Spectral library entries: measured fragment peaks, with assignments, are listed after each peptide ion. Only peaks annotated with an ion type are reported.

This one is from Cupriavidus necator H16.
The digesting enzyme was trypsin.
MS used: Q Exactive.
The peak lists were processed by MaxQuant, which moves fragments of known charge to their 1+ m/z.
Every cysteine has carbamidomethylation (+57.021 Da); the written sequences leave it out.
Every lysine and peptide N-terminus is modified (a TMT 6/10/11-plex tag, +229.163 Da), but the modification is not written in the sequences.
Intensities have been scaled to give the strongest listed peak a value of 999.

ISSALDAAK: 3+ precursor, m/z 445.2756
230.172 (999) [whole tag]
315.261 (99) [a_1]
343.256 (163) [b_1]
376.278 (663) [y_1]
430.291 (94) [b_2]
447.315 (418) [y_2]
489.326 (75) [a_3]
499.310 (134) [b_3-H2O]
501.325 (84) [y_3-NH3]
517.320 (293) [b_3]
518.354 (161) [y_3]
560.362 (178) [a_4]
570.348 (63) [b_4-H2O]
588.357 (483) [b_4]
633.379 (135) [y_4]
701.441 (57) [b_5]
816.468 (144) [b_6]
Est. probability: 0.99